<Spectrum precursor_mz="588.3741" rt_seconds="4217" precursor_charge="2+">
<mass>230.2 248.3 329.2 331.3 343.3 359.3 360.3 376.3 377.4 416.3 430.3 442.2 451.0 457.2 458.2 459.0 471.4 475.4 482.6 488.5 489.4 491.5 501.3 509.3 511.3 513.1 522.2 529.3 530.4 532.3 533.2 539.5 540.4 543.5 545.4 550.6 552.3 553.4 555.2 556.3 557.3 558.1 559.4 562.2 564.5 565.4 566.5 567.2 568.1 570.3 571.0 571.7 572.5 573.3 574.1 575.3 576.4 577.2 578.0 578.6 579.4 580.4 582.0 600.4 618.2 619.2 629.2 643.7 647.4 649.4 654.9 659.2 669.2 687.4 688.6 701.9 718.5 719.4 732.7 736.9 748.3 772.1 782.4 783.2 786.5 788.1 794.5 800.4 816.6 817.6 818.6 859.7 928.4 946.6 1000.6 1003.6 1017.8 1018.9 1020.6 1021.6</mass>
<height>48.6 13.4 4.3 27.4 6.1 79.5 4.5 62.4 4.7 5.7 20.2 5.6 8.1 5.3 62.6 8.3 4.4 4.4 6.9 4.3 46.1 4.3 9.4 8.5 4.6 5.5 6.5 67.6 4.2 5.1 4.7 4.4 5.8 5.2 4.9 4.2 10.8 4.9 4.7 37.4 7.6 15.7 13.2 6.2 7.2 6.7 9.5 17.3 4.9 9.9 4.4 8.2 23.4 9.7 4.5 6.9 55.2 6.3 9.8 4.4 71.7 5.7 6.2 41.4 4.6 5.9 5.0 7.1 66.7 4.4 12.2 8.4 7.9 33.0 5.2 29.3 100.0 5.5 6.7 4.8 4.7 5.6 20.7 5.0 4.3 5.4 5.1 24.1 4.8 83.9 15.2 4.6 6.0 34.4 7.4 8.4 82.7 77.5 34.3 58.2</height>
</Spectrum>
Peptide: [TMT6plex]-EVAASLK[TMT6plex] (prob. 0.99)
Chemical formula: C47[13C]8H96N10[15N]2O15; Monoisotopic mass: 1174.7327 Da; Cleavages seen: 6 of 6; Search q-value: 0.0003; Observed mass: 1174.734 Da; Residues the ladder does not order: none
Fragment annotation: 718.5 y5+; 817.6 y6+; 359.3 b1+; 579.4 prec-H2O++; 529.3 b3+; 647.4 y4+; 458.2 b2+; 376.3 y1+; 576.4 y3+; 489.4 y2+; 600.4 b4+; 687.4 b5+; 331.3 a1+; 800.4 b6+; 782.4 b6-H2O+; 430.3 a2+; 818.6 y6+ 13C; 559.4 y3-NH3+; 501.3 a3+; 577.2 y3+ 13C; 719.4 y5+ 13C; 783.2 b6-H2O+ 13C; 377.4 y1+ 13C; 511.3 b3-H2O+; 360.3 b1+ 13C; 530.4 b3+ 13C

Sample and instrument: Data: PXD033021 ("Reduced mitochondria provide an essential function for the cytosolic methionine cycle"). The biological material was derived from Paratrimastix pyriformis. Experimental condition: material: cells; tmt channels: differential centrifugation subcellular fractions (LOPIT). Digestion was done with trypsin. Precursors were fragmented using CID; instrument: Orbitrap Fusion. Fragment tolerance: 0.5 m/z.